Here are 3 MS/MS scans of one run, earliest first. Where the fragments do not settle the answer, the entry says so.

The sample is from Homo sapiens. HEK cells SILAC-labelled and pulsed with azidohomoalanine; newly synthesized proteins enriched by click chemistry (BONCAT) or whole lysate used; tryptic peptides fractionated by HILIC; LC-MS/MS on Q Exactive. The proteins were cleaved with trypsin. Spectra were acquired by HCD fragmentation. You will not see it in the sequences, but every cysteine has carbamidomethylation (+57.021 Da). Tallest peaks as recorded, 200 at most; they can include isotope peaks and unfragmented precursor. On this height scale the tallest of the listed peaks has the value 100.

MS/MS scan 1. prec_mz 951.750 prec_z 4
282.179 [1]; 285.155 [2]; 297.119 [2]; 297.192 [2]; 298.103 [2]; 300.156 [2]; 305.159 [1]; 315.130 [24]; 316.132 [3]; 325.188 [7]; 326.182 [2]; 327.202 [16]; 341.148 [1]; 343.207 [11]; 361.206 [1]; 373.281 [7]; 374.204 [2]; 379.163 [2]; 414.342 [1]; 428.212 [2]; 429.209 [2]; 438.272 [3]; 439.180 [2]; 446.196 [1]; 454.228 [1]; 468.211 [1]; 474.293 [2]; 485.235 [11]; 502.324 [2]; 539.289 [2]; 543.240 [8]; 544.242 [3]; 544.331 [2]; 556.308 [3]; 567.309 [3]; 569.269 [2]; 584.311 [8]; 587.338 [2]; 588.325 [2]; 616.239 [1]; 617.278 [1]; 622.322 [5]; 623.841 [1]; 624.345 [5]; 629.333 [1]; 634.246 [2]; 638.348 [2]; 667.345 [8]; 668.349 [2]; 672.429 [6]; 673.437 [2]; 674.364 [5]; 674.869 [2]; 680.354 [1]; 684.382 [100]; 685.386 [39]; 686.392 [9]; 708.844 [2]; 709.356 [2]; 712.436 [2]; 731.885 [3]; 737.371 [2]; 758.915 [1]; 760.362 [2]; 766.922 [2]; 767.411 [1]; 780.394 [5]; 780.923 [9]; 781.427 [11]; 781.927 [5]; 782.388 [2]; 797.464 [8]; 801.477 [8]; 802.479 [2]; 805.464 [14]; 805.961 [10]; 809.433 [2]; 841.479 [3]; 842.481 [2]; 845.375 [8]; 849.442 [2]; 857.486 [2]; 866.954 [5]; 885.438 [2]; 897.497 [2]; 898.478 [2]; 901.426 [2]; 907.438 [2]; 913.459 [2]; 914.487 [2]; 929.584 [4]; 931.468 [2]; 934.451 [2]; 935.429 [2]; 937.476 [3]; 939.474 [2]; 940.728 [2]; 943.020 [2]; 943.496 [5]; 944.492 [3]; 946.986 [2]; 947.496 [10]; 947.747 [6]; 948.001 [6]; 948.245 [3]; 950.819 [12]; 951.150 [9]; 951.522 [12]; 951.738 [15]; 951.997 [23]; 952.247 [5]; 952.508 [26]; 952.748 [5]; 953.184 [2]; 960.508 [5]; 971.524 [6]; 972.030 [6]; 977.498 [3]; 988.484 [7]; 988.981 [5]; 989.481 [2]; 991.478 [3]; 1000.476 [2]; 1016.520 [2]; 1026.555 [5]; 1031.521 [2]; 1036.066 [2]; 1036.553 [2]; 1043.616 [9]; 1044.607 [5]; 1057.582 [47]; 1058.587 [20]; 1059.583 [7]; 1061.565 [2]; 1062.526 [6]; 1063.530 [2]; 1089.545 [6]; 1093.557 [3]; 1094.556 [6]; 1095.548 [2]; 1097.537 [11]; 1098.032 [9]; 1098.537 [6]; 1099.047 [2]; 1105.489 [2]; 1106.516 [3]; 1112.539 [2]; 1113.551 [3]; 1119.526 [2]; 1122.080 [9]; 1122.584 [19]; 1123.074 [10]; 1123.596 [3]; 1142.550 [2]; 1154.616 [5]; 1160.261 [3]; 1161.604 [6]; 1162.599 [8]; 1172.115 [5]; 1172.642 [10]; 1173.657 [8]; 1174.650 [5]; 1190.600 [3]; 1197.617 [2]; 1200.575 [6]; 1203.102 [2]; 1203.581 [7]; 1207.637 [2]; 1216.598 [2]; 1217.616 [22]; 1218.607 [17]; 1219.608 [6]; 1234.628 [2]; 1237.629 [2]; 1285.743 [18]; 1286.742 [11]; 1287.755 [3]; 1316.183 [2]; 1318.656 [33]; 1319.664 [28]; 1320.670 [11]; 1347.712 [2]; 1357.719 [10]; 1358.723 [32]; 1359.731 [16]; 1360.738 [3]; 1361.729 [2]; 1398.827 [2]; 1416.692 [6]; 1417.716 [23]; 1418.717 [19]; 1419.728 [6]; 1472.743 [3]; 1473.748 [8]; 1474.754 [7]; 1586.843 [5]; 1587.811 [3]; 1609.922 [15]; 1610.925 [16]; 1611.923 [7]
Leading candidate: NVIKEKYGKDATNVGDEGGFAPNILENKEGLELLK selected as M+1
Chance of being right: 0.85
Not ruled out: NVIKEKYGKDATN(+0.98)VGDEGGFAPNILENKEGLELLK (0.05)
The 1 Da shift has two readings: isotope or deamidation.
Protein match: Alpha-enolase (ENO1, P06733)
Species: Homo sapiens
Stretches of unproven order: N1-I3, K4-K6, Y7-D10, F20-A21, P22-N23, G30-L31, L33-K35
Peak labels for the leading candidate:
- y21++ M+1, 1122.584
- y11, 1285.743
- b3, 327.202
- y14 M+1, 1610.925
- y14, 1609.922
- y14++, 805.464
- y22+++, 781.427
- y11 M+1, 1286.742
- b21++, 1097.537
- y10, 1172.642
- y14++ M+1, 805.961
- y21++, 1122.080
- b14++, 780.923
- y9, 1043.616
- b21++ M+1, 1098.032
- y22-H2O++, 1162.599
- y7, 801.477
- y3, 373.281
- internal-PNI, 325.188
- b19++, 988.484
- y14 M+2, 1611.923
- y6, 672.429
- y18++, 971.524
- y18++ M+1, 972.030
- b21++ M+2, 1098.537
- b12++, 674.364
- b16++, 866.954
- b19++ M+1, 988.981
- b11++ M+1, 624.345
- y8, 929.584
- y21-NH3++, 1113.551
- b4-NH3, 438.272
- y20++, 1093.557
- b5-NH3, 567.309
- y11 M+2, 1287.755
- y4, 502.324
- y17++, 943.020
- b25++, 1316.183
- precursor-H2O++++, 946.986
- b19++ M+2, 989.481
- b12, 1347.712
- y12, 1398.827
- b17++, 931.468
- b12++ M+1, 674.869
- y19++, 1036.066
- b21++ M+3, 1099.047
- y7 M+1, 802.479
- b23++, 1203.102
- b15++, 809.433
- b7-H2O, 857.486
- y6 M+1, 673.437
- internal-EGL, 300.156
- internal-NKEG, 429.209
- b10++, 588.325
- b6, 712.436
- b11++, 623.841

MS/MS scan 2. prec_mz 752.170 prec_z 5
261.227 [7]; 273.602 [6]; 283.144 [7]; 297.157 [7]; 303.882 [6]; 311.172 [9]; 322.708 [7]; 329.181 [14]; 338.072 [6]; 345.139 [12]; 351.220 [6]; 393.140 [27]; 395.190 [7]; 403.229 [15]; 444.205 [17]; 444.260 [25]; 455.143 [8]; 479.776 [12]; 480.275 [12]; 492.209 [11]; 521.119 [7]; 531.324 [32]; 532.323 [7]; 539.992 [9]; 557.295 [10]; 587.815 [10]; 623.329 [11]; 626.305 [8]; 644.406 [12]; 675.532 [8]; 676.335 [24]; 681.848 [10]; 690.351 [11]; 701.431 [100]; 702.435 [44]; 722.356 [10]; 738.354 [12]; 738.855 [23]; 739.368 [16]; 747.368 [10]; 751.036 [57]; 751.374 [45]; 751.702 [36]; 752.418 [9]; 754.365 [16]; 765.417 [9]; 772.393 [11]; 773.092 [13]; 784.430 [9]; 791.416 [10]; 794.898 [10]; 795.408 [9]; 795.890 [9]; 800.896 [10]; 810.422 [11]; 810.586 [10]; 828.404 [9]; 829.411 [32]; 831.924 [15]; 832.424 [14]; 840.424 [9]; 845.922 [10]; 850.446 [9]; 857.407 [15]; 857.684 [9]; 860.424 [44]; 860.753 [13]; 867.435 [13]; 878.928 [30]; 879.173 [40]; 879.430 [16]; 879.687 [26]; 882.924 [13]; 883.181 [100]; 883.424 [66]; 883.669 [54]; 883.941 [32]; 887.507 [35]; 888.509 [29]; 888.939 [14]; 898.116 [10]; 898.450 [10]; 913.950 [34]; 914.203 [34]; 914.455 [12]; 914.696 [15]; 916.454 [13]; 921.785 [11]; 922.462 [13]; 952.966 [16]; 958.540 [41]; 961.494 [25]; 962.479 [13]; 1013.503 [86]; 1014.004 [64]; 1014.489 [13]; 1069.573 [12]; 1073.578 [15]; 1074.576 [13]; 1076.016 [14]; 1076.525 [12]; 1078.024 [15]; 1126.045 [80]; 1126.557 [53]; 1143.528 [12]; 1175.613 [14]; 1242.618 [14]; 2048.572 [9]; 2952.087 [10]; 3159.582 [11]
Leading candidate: N(+0.98)LSQILSDREEIAHNMQSTLDDATDAWGIKVER
Chance of being right: 0.45
Not ruled out: NLSQ(+0.98)ILSDREEIAHNMQSTLDDATDAWGIKVER (0.45)
These differ only in where the modification sits.
Protein match: Stomatin (STOM, P27105)
Species: Homo sapiens
Peak labels for the leading candidate:
- y6, 701.431
- y6 M+1, 702.435
- y8, 958.540
- y7, 887.507
- y4, 531.324
- y7 M+1, 888.509
- y7++, 444.260
- b4, 444.205
- y17++, 952.966
- y3, 403.229
- y9, 1073.578
- b19-H2O++, 1076.016
- internal-LSQ, 329.181
- y16++, 888.939
- y23+++, 867.435
- y25+++, 962.479
- y9 M+1, 1074.576
- y8++, 479.776
- y5, 644.406
- y13++, 738.354
- b19-H2O++ M+1, 1076.525
- y8++ M+1, 480.275
- y11++, 623.329
- y14++, 794.898
- b5, 557.295
- y10++, 587.815
- internal-LSQ-H2O, 311.172
- b14-NH3++, 795.890
- y5++, 322.708
- y4 M+1, 532.323
- y6++, 351.220

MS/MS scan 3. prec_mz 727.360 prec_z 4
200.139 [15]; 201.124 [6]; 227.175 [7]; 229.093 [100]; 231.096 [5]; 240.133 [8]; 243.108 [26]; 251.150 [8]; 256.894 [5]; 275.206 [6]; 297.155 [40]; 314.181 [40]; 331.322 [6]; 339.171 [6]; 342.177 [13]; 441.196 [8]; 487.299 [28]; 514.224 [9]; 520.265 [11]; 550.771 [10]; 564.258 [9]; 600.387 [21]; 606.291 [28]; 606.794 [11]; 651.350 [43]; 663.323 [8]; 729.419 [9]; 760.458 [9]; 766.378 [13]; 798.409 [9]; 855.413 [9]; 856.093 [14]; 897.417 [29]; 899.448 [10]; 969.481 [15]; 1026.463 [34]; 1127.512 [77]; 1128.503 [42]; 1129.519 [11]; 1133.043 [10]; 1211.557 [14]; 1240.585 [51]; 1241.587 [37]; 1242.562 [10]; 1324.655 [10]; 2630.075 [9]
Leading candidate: GGNIGDGGGAADRVINQILTEMDGMSTKK selected as M+1
Chance of being right: 0.85
Protein match: Transitional endoplasmic reticulum ATPase (VCP, P55072)
Species: Homo sapiens
Stretches of unproven order: G1-N3, G5-D6, G7-I18, G24-T27
Peak labels:
- b3, 229.093
- y10, 1127.512
- y11, 1240.585
- y6, 651.350
- a4, 314.181
- y11 M+1, 1241.587
- y9, 1026.463
- y8, 897.417
- internal-NQ, 243.108
- b4, 342.177
- y7, 766.378
- y10++, 564.258
- b6, 514.224
- y25+++, 855.413
- internal-IL, 227.175
- y2, 275.206
- internal-TE, 231.096